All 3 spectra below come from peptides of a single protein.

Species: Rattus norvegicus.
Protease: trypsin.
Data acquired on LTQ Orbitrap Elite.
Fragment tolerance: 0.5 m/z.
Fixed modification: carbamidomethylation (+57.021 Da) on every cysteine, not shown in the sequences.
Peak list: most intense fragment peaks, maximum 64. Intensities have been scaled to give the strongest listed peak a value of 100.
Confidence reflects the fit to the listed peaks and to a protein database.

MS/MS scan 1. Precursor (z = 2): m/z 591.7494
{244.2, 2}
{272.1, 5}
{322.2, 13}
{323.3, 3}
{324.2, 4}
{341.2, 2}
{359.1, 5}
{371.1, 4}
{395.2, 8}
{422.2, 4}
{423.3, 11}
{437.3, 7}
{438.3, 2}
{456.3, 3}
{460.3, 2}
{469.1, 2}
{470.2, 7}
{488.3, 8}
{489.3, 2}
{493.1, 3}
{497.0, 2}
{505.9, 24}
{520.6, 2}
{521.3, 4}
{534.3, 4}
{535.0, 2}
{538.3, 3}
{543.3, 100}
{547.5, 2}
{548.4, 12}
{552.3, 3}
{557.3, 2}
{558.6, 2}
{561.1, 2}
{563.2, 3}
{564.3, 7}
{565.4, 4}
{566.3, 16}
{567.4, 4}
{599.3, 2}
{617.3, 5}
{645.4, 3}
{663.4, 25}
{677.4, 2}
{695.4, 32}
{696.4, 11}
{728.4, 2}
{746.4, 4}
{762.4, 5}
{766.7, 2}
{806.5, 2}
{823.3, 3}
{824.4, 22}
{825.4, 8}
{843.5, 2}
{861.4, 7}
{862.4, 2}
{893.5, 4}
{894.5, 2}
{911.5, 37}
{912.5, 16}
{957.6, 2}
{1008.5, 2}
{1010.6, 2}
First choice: GDVSEEEDFR - 99%
Peak annotations: 244.2 -> a3, 272.1 -> b3, 322.2 -> y2, 341.2 -> b4-18, 437.3 -> y3, 438.3 -> y3 M+1, 456.3 -> y7(2+), 460.3 -> a5, 470.2 -> b5-18, 488.3 -> b5, 489.3 -> b5 M+1, 505.9 -> y8(2+), 548.4 -> y4-18, 566.3 -> y4, 567.4 -> y4 M+1, 599.3 -> b6-18, 617.3 -> b6, 695.4 -> y5, 696.4 -> y5 M+1, 728.4 -> b7-18, 746.4 -> b7, 806.5 -> y6-18, 824.4 -> y6, 825.4 -> y6 M+1, 861.4 -> b8, 862.4 -> b8 M+1, 893.5 -> y7-18, 894.5 -> y7-18 M+1, 911.5 -> y7, 912.5 -> y7 M+1, 1008.5 -> b9

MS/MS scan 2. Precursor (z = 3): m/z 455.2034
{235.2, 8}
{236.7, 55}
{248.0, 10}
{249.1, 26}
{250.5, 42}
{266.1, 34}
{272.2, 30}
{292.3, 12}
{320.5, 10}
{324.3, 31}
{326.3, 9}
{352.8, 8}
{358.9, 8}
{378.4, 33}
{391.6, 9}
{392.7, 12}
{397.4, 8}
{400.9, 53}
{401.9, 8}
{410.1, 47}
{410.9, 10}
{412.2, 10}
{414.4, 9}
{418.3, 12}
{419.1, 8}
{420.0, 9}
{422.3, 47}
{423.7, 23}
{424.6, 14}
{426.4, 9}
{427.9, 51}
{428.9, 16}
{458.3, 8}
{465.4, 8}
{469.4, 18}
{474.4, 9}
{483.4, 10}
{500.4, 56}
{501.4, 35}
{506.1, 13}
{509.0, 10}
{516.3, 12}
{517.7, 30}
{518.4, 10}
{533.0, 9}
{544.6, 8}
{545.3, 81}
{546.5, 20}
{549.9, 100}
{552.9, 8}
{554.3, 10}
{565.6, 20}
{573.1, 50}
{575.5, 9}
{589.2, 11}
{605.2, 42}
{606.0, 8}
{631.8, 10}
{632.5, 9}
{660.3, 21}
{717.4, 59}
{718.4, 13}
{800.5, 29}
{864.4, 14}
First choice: HQPHM[Oxidation]GDSWPR - 99%
Peak annotations: 266.1 -> b2, 272.2 -> y2, 324.3 -> b5(2+), 352.8 -> b6(2+), 410.1 -> b7(2+), 458.3 -> y3, 500.4 -> b4, 545.3 -> y4, 546.5 -> y4 M+1, 549.9 -> y9(2+), 660.3 -> y5, 717.4 -> y6, 718.4 -> y6 M+1, 864.4 -> y7

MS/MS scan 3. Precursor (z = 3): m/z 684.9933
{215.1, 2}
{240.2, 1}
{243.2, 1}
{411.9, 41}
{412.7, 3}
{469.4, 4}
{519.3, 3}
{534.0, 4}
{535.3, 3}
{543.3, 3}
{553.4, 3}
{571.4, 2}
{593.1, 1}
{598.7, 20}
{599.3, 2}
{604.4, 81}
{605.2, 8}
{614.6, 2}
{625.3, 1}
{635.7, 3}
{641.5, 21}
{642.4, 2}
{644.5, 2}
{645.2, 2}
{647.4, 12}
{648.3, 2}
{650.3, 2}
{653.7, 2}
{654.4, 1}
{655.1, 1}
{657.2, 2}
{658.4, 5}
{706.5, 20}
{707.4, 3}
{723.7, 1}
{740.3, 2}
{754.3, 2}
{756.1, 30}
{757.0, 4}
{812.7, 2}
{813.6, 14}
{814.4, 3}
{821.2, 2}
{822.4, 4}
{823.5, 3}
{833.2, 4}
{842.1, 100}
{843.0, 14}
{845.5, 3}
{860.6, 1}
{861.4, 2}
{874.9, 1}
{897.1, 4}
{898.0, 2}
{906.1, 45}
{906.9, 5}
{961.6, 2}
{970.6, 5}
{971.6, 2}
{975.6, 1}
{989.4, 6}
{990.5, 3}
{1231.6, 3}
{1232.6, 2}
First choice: IEKGDVSEEEDFRLACR - 99%
Peak annotations: 411.9 -> y6(2+), 469.4 -> y7(2+), 519.3 -> y4, 534.0 -> y8(2+), 543.3 -> b5, 598.7 -> y9(2+) or y15-18(3+), 604.4 -> y15(3+), 641.5 -> y16-18(3+), 647.4 -> y16(3+), 658.4 -> y5-17, 706.5 -> y11(2+), 756.1 -> y12(2+), 813.6 -> y13(2+), 822.4 -> y6, 823.5 -> y6 M+1, 842.1 -> y14(2+), 906.1 -> y15(2+), 970.6 -> y16(2+), 1231.6 -> b11, 1232.6 -> b11 M+1

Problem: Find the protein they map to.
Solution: Germ cell-specific gene 1-like protein (Gsg1l, D3ZK93).

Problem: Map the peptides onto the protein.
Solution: IEKGDVSEEEDFRLACR (268-284), GDVSEEEDFR (271-280), HQPHMGDSWPR (292-302).

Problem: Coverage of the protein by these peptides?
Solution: Out of 322 residues, 28; that is 9%.